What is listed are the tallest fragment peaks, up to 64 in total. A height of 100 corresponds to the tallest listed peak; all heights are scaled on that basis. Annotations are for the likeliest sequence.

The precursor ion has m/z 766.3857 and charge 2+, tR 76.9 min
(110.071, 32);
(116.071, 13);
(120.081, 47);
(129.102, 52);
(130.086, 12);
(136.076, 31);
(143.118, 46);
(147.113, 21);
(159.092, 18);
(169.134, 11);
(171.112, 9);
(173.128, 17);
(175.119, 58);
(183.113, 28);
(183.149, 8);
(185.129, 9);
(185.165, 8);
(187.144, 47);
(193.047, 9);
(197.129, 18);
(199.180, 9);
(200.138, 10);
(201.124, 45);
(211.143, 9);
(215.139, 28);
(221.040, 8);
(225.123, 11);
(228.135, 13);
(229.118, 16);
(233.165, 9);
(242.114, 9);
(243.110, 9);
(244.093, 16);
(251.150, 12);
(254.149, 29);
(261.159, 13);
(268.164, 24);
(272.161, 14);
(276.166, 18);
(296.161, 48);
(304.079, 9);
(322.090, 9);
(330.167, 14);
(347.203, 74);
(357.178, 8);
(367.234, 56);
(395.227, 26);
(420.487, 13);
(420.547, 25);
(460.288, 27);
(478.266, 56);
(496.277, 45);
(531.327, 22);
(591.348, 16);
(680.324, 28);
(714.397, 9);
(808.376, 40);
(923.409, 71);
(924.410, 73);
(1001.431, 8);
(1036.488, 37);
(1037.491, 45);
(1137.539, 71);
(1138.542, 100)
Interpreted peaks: 1138.542 -> y(10) 13C, 347.203 -> y(3), 924.410 -> y(8) 13C, 1137.539 -> y(10), 923.409 -> y(8), 175.119 -> y(1), 367.234 -> a(4), 478.266 -> b(5)-H2O, 296.161 -> b(3), 187.144 -> internal TL-CO, 143.118 -> internal AV-CO, 201.124 -> internal VT, 496.277 -> b(5), 1037.491 -> y(9) 13C, 808.376 -> y(7), 1036.488 -> y(9), 254.149 -> internal AVT-H2O, 680.324 -> y(6), 183.113 -> internal VT-H2O, 215.139 -> internal TL, 460.288 -> y(4), 395.227 -> b(4), 268.164 -> a(3), 531.327 -> y(5), 276.166 -> y(2), 197.129 -> a(2), 173.128 -> internal VT-CO, 229.118 -> internal LD, 591.348 -> b(6)-H2O, 244.093 -> internal DQ, 272.161 -> internal AVT, 330.167 -> internal TLD, 225.123 -> b(2), 171.112 -> internal AV, 185.129 -> internal LA, 193.047 -> internal C[Methylthio]A-CO, 357.178 -> internal LDQ, 221.040 -> internal C[Methylthio]A, 1001.431 -> b(9)
Top hit: [Gln->pyro-Glu]-QLAVTLDQC[Methylthio]AIATR (99%)
Modifications: cyclisation to pyroglutamate on the N-terminus and methylthio (MMTS) blocking on C9; Formula: C64H110N18O21S2; Intensity explained: 76%; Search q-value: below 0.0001; Protein: Paramyosin, short form-like (LOC103517606, A0A1S3DG15); Protein's organism: Diaphorina citri; Residues whose order the peaks leave open: Q1-L2

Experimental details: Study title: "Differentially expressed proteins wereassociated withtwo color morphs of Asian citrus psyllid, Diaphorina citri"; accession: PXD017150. Derived from Diaphorina citri. The study compares protein profiles of blue and non-blue (gray and yellow) color morphs of the Asian citrus psyllid, which differ in flight capacity and in how efficiently they transmit the Huanglongbing-associated bacterium. It also asks how infection with that bacterium changes the abundance of immunity-related proteins in each morph. Whole psyllids cryoground, TCA/acetone precipitation, urea/TEAB resuspension, DTT reduction, MMTS alkylation, trypsin digestion, MCX SPE cleanup; LC-MS/MS on a Q Exactive. Enzymatic digestion was performed using trypsin. Instrument used: Q Exactive.